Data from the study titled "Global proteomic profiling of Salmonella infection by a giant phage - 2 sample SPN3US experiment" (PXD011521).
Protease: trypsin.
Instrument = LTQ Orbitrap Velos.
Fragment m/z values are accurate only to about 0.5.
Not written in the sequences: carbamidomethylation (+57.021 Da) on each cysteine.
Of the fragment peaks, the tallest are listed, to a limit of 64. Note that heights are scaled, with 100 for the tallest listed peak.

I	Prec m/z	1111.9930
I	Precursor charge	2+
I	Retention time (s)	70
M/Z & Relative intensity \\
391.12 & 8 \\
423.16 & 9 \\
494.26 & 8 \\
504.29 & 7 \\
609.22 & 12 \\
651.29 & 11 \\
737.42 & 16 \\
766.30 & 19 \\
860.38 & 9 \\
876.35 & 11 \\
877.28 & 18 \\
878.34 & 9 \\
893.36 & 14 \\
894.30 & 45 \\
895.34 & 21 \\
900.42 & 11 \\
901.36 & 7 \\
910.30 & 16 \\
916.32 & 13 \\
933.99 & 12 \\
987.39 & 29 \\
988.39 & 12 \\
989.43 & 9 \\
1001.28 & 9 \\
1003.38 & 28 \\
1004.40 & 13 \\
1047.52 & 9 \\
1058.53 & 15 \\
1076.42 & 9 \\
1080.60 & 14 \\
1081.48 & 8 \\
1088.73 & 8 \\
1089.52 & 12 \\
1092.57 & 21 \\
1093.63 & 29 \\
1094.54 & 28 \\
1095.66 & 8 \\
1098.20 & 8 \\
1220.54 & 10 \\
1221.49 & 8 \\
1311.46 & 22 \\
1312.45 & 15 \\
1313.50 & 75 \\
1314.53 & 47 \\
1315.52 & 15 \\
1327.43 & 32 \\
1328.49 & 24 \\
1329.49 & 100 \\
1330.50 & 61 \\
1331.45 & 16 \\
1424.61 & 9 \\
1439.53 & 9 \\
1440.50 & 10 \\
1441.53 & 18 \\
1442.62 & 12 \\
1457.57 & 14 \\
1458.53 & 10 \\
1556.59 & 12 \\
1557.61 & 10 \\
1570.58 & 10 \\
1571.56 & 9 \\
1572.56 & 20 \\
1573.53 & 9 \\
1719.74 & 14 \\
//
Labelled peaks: no assignments
Best hit: unassigned
Neutral mass: 2221.971 Da